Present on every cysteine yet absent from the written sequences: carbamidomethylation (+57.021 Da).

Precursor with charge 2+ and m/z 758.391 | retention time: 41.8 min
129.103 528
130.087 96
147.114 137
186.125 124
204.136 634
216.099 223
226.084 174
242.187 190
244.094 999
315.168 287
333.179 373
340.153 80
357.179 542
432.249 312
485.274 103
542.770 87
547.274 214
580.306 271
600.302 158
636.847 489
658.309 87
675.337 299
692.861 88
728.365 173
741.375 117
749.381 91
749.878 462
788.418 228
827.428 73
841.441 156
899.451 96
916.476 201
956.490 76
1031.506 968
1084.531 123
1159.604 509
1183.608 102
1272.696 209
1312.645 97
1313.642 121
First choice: NELKDQIQDVEGK
Conf.: 99%
Modified residues: none; Molecular formula: C63H106N18O25; Monoisotopic mass: 1514.7577 Da; Matched intensity: 97%; Measured neutral mass: 1514.767 Da
Fragment annotation:
m/z 244.094: b2
m/z 1031.506: y9
m/z 204.136: y2
m/z 357.179: b3
m/z 129.103: y1-H2O
m/z 1159.604: y10
m/z 636.847: y11(2+)
m/z 749.878: precursor-NH3(2+)
m/z 333.179: y3
m/z 432.249: y4
m/z 675.337: y6
m/z 315.168: y3-H2O
m/z 580.306: y10(2+)
m/z 788.418: y7
m/z 216.099: a2
m/z 547.274: y5
m/z 1272.696: y11
m/z 916.476: y8
m/z 242.187: LK internal
m/z 226.084: b2-H2O
m/z 728.365: b6
m/z 600.302: b5
m/z 841.441: b7
m/z 147.114: y1
m/z 186.125: y2-H2O
m/z 1084.531: b9
m/z 1313.642: b11 iso1
m/z 485.274: b4
m/z 1183.608: b10
m/z 1312.645: b11
m/z 130.087: y1-NH3
m/z 899.451: y8-NH3
m/z 749.381: precursor-H2O(2+)
m/z 692.861: y12-NH3(2+)
m/z 658.309: y6-NH3
m/z 542.770: b9(2+)
m/z 340.153: b3-NH3

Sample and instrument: The sample comes from Homo sapiens. Which fragmentation method? HCD.